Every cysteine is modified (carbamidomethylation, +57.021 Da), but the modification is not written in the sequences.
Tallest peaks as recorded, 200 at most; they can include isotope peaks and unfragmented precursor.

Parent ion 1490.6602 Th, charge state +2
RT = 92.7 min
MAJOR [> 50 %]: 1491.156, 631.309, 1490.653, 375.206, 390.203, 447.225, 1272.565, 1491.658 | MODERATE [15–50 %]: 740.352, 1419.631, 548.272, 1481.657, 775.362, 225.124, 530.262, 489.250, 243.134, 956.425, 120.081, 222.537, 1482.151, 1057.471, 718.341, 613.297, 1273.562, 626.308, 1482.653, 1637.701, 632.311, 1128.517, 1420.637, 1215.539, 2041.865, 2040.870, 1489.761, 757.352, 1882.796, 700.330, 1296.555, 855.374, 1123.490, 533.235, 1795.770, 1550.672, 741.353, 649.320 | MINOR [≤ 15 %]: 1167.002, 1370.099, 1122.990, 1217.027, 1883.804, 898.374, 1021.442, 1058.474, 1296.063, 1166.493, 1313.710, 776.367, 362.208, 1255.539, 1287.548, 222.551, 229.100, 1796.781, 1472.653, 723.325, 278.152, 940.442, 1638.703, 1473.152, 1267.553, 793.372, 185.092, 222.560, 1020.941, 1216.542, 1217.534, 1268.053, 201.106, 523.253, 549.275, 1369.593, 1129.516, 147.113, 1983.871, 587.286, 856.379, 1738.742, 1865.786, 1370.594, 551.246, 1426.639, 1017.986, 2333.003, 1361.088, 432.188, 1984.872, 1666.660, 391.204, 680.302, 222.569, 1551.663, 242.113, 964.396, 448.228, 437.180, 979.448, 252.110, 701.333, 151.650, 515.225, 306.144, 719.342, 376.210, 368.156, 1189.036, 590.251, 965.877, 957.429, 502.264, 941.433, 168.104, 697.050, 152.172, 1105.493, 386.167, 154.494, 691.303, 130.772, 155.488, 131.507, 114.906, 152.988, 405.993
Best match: (+42.01)-SLFGTTSGFGTSGTSMFGSATTDNHNPMK
P(correct): 99%
Explained intensity: 84%
Protein: mRNA export factor RAE1 (RAE1, P78406)
Residues the ladder does not order: S1-L2
Fragment annotation: imm(F) at 120.081, y1 at 147.113, int PM-CO at 201.106, b2-H2O at 225.124, int PM at 229.100, b2 at 243.134, int NH at 252.110, y2 at 278.152, int FGT at 306.144, a3 at 362.208, y3 at 375.206, y3 iso1 at 376.210, b3 at 390.203, b3 iso1 at 391.204, b4 at 447.225, b4 iso1 at 448.228, y4 at 489.250, b5-H2O at 530.262, b5 at 548.272, b5 iso1 at 549.275, y5 at 626.308, b6-H2O at 631.309, b6-H2O iso1 at 632.311, b6 at 649.320, b7-H2O at 718.341, b7-H2O iso1 at 719.342, y6-NH3 at 723.325, y6 at 740.352, y6 iso1 at 741.353, b8-H2O at 775.362, b8-H2O iso1 at 776.367, b8 at 793.372, y7 at 855.374, y7 iso1 at 856.379, b9 at 940.442, y8 at 956.425, y8 iso1 at 957.429, b10-H2O at 979.448, y20^2 at 1020.941, y20^2 iso1 at 1021.442, y9 at 1057.471, y9 iso1 at 1058.474, y22^2 at 1122.990, y22^2 iso1 at 1123.490, y10 at 1128.517, y10 iso1 at 1129.516, y23^2 at 1166.493, y23^2 iso1 at 1167.002, y11 at 1215.539, y11 iso1 at 1216.542, y24^2 at 1217.027, y24^2 iso1 at 1217.534, y12-NH3 at 1255.539, y25^2 at 1267.553, y25^2 iso1 at 1268.053, y12 at 1272.565, y12 iso1 at 1273.562, y26-NH3^2 at 1287.548, y26^2 at 1296.063, y26^2 iso1 at 1296.555, y27-NH3^2 at 1361.088, y27^2 at 1369.593, y27^2 iso1 at 1370.099, y27^2 iso2 at 1370.594, y13 at 1419.631, y13 iso1 at 1420.637, prec-H2O^2 at 1481.657, prec-H2O^2 iso1 at 1482.151, prec-H2O^2 iso2 at 1482.653, prec^2 at 1490.653, prec^2 iso1 at 1491.156, prec^2 iso2 at 1491.658, y14 at 1550.672, y14 iso1 at 1551.663, y15 at 1637.701, y15 iso1 at 1638.703, y16 at 1738.742, y17 at 1795.770, y17 iso1 at 1796.781, y18-NH3 at 1865.786, y18 at 1882.796, y18 iso1 at 1883.804, y19 at 1983.871, y19 iso1 at 1984.872, y20 at 2040.870, y20 iso1 at 2041.865

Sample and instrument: This sample is of Homo sapiens origin. Sample details: material: bladder tissue; method: LC-MS/MS, Q Exactive HF. Enzyme used for proteolysis: trypsin. Fragmentation was done with HCD.